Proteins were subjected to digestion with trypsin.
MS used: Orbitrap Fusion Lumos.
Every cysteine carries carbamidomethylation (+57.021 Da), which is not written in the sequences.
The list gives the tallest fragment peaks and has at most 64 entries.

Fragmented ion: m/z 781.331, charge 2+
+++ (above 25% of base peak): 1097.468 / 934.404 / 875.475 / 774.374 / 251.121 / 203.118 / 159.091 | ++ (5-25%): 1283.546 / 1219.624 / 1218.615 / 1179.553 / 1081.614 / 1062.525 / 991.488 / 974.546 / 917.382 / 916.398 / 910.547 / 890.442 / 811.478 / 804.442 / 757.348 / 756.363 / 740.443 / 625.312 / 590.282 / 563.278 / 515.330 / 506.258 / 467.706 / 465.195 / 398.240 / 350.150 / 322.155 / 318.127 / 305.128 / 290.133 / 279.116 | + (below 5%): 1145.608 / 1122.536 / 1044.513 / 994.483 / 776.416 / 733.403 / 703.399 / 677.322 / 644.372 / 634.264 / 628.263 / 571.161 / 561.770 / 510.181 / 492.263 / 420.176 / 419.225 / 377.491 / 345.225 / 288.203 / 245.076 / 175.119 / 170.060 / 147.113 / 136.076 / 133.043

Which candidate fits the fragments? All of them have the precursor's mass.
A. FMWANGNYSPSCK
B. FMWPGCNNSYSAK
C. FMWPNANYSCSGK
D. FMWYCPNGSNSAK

It's D: FMWYCPNGSNSAK. A count of matched b and y ions gives 5 for A, 5 for B, 5 for C and 13 for D.

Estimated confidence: 99%
Assigned peaks: 133.04 imm. C(cam); 136.08 imm. Y; 147.11 y1; 159.09 imm. W; 251.12 a2; 279.12 b2; 290.13 MW-CO internal; 318.13 MW internal; 322.16 WY-CO internal; 350.15 WY internal; 419.23 y4; 465.20 b3; 467.71 y9++; 506.26 y5; 510.18 WYC internal; 563.28 y6; 628.26 b4; 677.32 y7; 756.36 y8-H2O; 757.35 y8-NH3; 774.37 y8; 916.40 y9-H2O; 917.38 y9-NH3; 934.40 y9; 1097.47 y10; 1283.55 y11
Likely interfering peptide: VM(+15.99)IHQPSGGAQGVATDMEINLR, charge 3, m/z 780.72; its peaks: 175.12 y1; 288.20 y2; 515.33 y4; 625.31 b5; 644.37 y5; 890.44 y7; 991.49 y8; 994.48 b10; 1062.53 y9; 1122.54 b11; 1179.55 b12; 1218.62 y11